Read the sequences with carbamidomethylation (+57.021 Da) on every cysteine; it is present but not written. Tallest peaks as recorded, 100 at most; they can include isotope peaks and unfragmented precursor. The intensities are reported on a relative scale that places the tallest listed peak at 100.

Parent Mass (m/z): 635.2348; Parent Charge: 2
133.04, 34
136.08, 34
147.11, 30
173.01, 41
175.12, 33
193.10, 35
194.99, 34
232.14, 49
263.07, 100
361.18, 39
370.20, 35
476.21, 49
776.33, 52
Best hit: M(ox)DACNWDEGR
Probability correct: 99%
PTMs: oxidation on M1
Molecular formula: C49H72N16O20S2
Calculated monoisotopic mass: 1268.4550 Da
Precursor error: +0.0 ppm
Backbone bonds with an ion: 6 of 9
Precursor neutral mass: 1268.455 Da
Order taken from the database: M1-D2, A3-C4, N5-W6
Identified fragments: 175.12 (y1 +R) | 232.14 (y2 +G) | 361.18 (y3 +E) | 476.21 (y4 +D) | 776.33 (y6 +NW) | 263.07 (b2 +M(ox)D) | 133.04 (immonium C(cam))

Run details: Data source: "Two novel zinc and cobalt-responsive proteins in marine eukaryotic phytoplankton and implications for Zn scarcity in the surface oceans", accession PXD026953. The sample: organism: Thalassiosira pseudonana; strain: CCMP1335; material: whole cells; treatment: zinc added (no cobalt); time: log phase; medium: EDTA-buffered trace metal seawater medium. The enzyme used for digestion was trypsin. Acquisition was done on Q Exactive.